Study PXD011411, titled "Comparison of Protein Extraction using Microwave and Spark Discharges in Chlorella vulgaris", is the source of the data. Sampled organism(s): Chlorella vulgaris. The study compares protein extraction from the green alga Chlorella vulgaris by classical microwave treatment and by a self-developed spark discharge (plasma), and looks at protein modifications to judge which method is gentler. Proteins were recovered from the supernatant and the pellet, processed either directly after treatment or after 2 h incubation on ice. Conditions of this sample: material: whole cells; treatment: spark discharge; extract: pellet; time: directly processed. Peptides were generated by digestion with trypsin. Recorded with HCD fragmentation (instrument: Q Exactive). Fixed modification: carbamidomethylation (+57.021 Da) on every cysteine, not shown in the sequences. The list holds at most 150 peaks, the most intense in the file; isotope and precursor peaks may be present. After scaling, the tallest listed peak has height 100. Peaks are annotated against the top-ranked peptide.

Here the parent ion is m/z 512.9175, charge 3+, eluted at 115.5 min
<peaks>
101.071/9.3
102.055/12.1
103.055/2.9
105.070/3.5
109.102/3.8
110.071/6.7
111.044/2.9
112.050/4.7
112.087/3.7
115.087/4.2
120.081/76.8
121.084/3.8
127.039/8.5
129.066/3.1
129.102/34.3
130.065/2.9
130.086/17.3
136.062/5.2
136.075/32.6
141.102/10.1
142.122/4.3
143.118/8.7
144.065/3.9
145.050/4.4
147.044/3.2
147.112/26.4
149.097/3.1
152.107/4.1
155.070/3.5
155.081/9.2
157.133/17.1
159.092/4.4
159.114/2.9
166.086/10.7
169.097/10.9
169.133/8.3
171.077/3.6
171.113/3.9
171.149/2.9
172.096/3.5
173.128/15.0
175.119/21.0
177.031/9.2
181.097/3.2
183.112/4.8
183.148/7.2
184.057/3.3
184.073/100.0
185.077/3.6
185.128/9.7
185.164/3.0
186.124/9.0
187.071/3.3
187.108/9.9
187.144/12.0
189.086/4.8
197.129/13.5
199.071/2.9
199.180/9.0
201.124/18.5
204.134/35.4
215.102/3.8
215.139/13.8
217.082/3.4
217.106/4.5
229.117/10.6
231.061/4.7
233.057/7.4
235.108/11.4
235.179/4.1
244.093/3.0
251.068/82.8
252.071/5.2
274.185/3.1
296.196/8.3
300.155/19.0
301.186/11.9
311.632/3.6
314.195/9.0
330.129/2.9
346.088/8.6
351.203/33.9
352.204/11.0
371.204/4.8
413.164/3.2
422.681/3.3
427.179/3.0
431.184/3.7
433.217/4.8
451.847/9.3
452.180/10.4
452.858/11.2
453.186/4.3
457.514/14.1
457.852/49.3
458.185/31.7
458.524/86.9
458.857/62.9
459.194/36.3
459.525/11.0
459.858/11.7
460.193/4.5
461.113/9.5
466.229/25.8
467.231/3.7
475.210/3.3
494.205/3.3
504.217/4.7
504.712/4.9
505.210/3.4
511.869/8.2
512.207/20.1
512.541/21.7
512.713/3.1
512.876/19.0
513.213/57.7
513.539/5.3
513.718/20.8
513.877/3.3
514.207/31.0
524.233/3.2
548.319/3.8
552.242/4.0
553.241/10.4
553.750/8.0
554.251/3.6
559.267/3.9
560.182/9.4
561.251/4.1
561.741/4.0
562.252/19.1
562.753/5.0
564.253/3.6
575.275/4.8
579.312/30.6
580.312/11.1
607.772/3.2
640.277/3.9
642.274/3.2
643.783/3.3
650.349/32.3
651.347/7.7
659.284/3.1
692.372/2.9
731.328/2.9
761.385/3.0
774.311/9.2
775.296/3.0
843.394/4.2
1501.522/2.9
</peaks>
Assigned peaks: {"147.112": "y1 +K", "204.134": "y2 +G", "351.203": "y3 +F", "466.229": "y4 +D", "579.312": "y5 +L", "650.349": "y6 +A", "215.139": "b2 +LT", "659.284": "b6", "774.311": "b7 +D", "129.102": "y1-H2O", "130.086": "y1-NH3", "186.124": "y2-H2O", "187.108": "y2-NH3", "197.129": "b2-H2O", "296.196": "b3-H2O", "187.144": "a2", "300.155": "int(DLA)", "330.129": "int(VDD)", "346.088": "int(DDD)", "461.113": "int(DDDD)", "120.081": "imm F", "121.084": "imm F iso1", "352.204": "y3 iso1", "467.231": "y4 iso1", "580.312": "y5 iso1", "651.347": "y6 iso1"}
ID: LTVDDDDLALDFGK [almost certain]
Mods: none | Elemental formula: C67H105N15O26 | Monoisotopic mass: 1535.7355 Da | Matched intensity: 26% | Backbone bonds with an ion: 9 of 13 | Protein match: Eukaryotic translation initiation factor 2 subunit beta (D9Q98_005208, A0A9D4YWN9) | Observed mass: 1535.731 Da | Residues whose order the peaks leave open: L1-T2, V3-D6